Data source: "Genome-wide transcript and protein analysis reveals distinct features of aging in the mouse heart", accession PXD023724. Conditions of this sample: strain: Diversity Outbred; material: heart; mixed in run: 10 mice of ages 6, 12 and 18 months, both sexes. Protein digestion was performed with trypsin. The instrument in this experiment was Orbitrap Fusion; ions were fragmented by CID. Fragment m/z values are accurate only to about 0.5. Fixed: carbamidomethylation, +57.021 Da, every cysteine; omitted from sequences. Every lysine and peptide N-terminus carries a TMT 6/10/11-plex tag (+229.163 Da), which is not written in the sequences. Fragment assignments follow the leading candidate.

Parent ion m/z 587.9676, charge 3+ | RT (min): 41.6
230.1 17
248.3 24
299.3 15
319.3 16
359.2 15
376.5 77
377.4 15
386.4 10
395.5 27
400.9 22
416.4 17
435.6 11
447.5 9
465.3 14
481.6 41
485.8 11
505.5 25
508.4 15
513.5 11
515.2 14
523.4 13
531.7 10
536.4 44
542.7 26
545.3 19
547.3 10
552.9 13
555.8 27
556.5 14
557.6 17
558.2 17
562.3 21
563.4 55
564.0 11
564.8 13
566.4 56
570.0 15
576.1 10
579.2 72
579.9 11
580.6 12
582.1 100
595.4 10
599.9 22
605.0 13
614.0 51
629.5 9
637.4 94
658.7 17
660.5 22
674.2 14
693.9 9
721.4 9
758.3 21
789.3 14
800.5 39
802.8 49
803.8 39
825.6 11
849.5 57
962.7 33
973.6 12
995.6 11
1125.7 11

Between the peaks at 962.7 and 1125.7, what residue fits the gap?
They sit 163.0 apart, and that matches tyrosine (Y) (residue mass 163.1).

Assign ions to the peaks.
y3++ (319.3), y1+ (376.5), y1+ M+1 (377.4), y4++ (400.9), b7-H2O++ (416.4), b8++ (481.6), y2+ (536.4), b9++ (563.4), y8++ (579.2), precursor-H2O+++ (582.1), b10-H2O++ (605.0), b10++ (614.0), y3+ (637.4), b11++ (693.9), b5+ (721.4), y4+ (800.5), b7+ (849.5), b8+ (962.7), b9+ (1125.7)

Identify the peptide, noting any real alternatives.
ASM[Oxidation]ADAGLYTCK
Match confidence: 0.99